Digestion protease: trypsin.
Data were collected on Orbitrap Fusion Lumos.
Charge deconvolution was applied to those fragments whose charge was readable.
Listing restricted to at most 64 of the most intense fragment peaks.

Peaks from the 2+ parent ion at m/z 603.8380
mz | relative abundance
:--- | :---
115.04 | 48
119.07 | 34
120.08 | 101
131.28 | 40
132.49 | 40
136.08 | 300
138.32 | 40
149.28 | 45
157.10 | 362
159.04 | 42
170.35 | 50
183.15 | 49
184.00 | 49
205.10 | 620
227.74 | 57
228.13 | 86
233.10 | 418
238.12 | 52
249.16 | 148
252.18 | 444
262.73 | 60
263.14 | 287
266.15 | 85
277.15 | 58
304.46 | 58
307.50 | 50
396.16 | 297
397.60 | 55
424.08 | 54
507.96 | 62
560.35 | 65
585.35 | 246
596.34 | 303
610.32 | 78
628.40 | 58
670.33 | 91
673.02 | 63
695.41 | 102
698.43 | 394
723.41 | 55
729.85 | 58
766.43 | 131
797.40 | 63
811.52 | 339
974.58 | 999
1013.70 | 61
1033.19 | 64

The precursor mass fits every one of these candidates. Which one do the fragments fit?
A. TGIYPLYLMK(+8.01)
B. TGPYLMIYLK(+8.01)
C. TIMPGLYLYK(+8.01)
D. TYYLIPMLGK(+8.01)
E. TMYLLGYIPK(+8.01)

Final answer: E, TMYLLGYIPK(+8.01). Series b and y, matched ions: 0 for A, 0 for B, 0 for C, 0 for D and 7 for E.

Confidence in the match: 99%
Fragment ions: immonium Y at 136.08, a(2) at 205.10, b(2) at 233.10, internal YL-CO at 249.16, y(2) at 252.18, internal YL at 277.15, b(3) at 396.16, y(5) at 585.35, y(6) at 698.43, y(7) at 811.52, y(8) at 974.58